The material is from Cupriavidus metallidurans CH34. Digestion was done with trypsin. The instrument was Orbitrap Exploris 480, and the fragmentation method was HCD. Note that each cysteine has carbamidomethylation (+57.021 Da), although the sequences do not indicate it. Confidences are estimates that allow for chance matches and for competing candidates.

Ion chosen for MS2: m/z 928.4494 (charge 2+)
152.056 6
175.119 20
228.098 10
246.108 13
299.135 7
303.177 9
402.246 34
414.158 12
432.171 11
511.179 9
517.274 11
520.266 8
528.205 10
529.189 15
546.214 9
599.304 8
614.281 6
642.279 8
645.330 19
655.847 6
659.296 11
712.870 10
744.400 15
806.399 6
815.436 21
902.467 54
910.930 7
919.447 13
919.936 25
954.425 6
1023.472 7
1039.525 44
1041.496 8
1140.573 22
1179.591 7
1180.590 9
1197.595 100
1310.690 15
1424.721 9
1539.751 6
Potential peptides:
1) SGTADNIGTHSAVQDVQR - 99%
Modifications: none
Elemental formula: C74H122N26O30
Calculated monoisotopic mass: 1854.8820 Da
Intensity explained: 91%
Bonds covered: 15 of 17
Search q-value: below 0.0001
Precursor neutral mass: 1854.884 Da
Annotated peaks: 175.12 [y1], 303.18 [y2], 402.25 [y3], 517.27 [y4], 645.33 [y5], 744.40 [y6], 815.44 [y7], 902.47 [y8], 1039.53 [y9], 520.27 [y9++], 1140.57 [y10], 1197.60 [y11], 599.30 [y11++], 1310.69 [y12], 655.85 [y12++], 1424.72 [y13], 712.87 [y13++], 1539.75 [y14], 246.11 [b3], 432.17 [b5], 546.21 [b6], 659.30 [b7], 954.43 [b10], 1179.59 [y11-H2O], 228.10 [b3-H2O], 299.14 [b4-H2O], 414.16 [b5-H2O], 528.21 [b6-H2O], 529.19 [b6-NH3], 919.45 [parent-H2O++], 919.94 [parent-NH3++], 1180.59 [y11-H2O iso1]